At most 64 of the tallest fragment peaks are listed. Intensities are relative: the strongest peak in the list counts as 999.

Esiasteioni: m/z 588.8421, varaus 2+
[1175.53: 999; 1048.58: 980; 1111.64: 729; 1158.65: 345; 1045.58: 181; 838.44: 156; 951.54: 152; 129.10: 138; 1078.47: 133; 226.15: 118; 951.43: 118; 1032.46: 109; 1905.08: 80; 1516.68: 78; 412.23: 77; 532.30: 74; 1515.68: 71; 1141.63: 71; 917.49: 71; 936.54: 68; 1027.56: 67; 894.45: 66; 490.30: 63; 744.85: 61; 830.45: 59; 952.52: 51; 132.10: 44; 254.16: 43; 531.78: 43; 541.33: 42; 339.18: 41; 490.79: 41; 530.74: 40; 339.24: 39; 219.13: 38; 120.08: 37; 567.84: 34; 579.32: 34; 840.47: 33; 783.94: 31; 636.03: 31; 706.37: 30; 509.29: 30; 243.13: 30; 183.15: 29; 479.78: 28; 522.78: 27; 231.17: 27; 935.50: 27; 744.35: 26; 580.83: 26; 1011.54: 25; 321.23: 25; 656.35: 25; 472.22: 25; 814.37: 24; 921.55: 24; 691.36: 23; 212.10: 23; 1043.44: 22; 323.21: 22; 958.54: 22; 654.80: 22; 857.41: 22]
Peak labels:
- F immonium, 120.08
- y1, 132.10
- y2, 219.13
- b2, 226.15
- b3-H2O, 321.23
- b3, 339.24
- b8++, 479.78
- y6, 691.36
- y7, 838.44
- b8, 958.54
- b9-H2O, 1027.56
- b9, 1045.58
- y9, 1048.58
Peptide call: KPLFRSTQSL
Certainty: secure
Intensity explained: 28%
Cleavages seen: 6 of 9
Protein's organism: Homo sapiens
Precursor neutral mass: 1175.670 Da

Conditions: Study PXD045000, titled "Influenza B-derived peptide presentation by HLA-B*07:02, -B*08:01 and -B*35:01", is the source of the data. Sample: Homo sapiens. Experimental condition: strain: C1R.B*07:02; material: B-lymphoblastoid cells; genotype: transfected with HLA-B*07:02; treatment: uninfected; extract: HLA class I peptides immunopurified with W6/32 antibody; fraction: pool 5. No protease step here; the peptides were measured undigested. Spectrometer: Q Exactive.